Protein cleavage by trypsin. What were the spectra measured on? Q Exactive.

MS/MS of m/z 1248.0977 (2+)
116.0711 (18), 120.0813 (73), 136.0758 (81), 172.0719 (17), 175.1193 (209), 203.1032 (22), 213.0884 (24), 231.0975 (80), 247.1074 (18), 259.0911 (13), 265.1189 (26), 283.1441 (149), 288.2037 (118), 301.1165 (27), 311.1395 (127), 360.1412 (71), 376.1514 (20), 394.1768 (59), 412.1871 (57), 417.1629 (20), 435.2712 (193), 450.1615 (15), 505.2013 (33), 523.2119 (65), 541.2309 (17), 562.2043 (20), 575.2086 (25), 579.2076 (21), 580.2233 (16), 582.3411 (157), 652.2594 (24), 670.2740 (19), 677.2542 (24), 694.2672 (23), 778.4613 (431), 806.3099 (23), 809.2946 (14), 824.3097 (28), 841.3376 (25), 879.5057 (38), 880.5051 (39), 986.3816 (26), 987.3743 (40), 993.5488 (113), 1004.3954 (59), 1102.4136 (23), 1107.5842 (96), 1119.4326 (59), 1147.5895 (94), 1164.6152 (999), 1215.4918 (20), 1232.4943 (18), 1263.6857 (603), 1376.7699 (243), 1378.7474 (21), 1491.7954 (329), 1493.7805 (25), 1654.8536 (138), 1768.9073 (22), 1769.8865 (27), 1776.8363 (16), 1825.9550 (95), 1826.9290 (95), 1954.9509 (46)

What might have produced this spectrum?
1. FYTEEGNYDIVGNNTPVFFIR	firm, 99%

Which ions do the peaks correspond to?
y1 +R (175.12), y2 +I (288.20), y3 +F (435.27), y4 +F (582.34), y6 +PV (778.46), y7 +T (879.51), y8 +N (993.55), y9 +N (1107.58), y10 +G (1164.62), y11 +V (1263.69), y12 +I (1376.77), y13 +D (1491.80), y14 +Y (1654.85), y15 +N (1768.91), y17 +EG (1954.95), b2 +FY (311.14), b3 +T (412.19), b4 +E (541.23), b5 +E (670.27), b7 +GN (841.34), b8 +Y (1004.40), b9 +D (1119.43), y10-NH3 (1147.59), b3-H2O (394.18), b5-H2O (652.26), b7-NH3 (824.31), b8-H2O (986.38), b8-NH3 (987.37), b9-NH3 (1102.41), b10-NH3 (1215.49), a2 (283.14), internal GN (172.07), internal TE-CO (203.10), internal TE-H2O (213.09), internal TE (231.10), internal YT-H2O (247.11), internal EE (259.09), internal YT (265.12), internal EGN (301.12), internal TEE (360.14), internal TEEG (417.16), internal GNYD (450.16), immonium F (120.08), immonium Y (136.08), y7 13C (880.51)

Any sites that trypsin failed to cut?
None were missed.

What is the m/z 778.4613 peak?
The ion y6 accounts for m/z 778.4613: the last 6 residues (PVFFIR), charge 1+.

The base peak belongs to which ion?
It is y10 at m/z 1164.6152: the last 10 residues (GNNTPVFFIR), charge 1+.